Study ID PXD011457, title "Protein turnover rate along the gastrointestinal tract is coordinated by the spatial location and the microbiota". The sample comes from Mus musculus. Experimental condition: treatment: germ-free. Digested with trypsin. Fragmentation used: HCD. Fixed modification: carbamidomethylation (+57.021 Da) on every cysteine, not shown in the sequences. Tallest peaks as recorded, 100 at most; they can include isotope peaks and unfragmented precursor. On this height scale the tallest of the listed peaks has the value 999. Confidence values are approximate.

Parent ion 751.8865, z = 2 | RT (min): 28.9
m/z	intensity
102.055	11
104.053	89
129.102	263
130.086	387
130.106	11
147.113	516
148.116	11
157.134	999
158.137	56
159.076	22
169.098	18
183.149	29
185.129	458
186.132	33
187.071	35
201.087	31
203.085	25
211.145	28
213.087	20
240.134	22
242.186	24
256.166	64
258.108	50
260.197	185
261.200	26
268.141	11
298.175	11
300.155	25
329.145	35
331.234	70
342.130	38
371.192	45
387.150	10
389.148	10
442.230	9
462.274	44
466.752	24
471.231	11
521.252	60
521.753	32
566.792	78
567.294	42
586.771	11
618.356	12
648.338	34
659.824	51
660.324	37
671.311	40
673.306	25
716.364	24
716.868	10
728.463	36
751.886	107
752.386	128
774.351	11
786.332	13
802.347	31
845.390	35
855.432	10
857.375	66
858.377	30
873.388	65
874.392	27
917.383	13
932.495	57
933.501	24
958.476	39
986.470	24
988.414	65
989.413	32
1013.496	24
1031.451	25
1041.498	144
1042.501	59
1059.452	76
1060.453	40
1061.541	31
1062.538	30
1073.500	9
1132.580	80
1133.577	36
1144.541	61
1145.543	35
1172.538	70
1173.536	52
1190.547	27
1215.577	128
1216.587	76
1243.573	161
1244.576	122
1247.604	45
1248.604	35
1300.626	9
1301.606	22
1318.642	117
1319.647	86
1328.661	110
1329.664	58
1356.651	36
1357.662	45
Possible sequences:
  AIADAEQRGEMAIK - 70%
  AIADAEQRGEMALK - 30%
The I/L forms fit the peaks equally well.
Observed mass: 1501.758 Da
Fragment matches, taking the likeliest candidate: imm. E at 102.055, imm. M at 104.053, y1-H2O at 129.102, y1-NH3 at 130.086, y1-H2O isotope at 130.106, y1 at 147.113, y1 isotope at 148.116, a2 at 157.134, a2 isotope at 158.137, internal AD-CO at 159.076, b2 at 185.129, b2 isotope at 186.132, internal AD at 187.071, internal AE at 201.087, internal MA at 203.085, y2-H2O at 242.186, b3 at 256.166, internal EQ at 258.108, y2 at 260.197, y2 isotope at 261.200, internal IAD at 300.155, internal AEQ at 329.145, y3 at 331.234, b4 at 371.192, internal ADAE at 387.150, internal GEMA at 389.148, b5 at 442.230, y4 at 462.274, y8²⁺ at 466.752, internal EQRG at 471.231, b10²⁺ at 521.252, b10²⁺ isotope at 521.753, y10²⁺ at 566.792, y10²⁺ isotope at 567.294, b11²⁺ at 586.771, y6 at 648.338, y12²⁺ at 659.824, y12²⁺ isotope at 660.324, y13²⁺ at 716.364, y13²⁺ isotope at 716.868, precursor²⁺ at 751.886, precursor²⁺ isotope at 752.386, b8 at 855.432, y8 at 932.495, y8 isotope at 933.501, a10 at 1013.496, b10 at 1041.498, b10 isotope at 1042.501, y9 at 1061.541, y9 isotope at 1062.538, y10 at 1132.580, y10 isotope at 1133.577, a11 at 1144.541, a11 isotope at 1145.543, b11 at 1172.538, b11 isotope at 1173.536, a12 at 1215.577, a12 isotope at 1216.587, b12 at 1243.573, b12 isotope at 1244.576, y11 at 1247.604, y11 isotope at 1248.604, y12-H2O at 1300.626, y12-NH3 at 1301.606, y12 at 1318.642, y12 isotope at 1319.647, a13 at 1328.661, a13 isotope at 1329.664, b13 at 1356.651, b13 isotope at 1357.662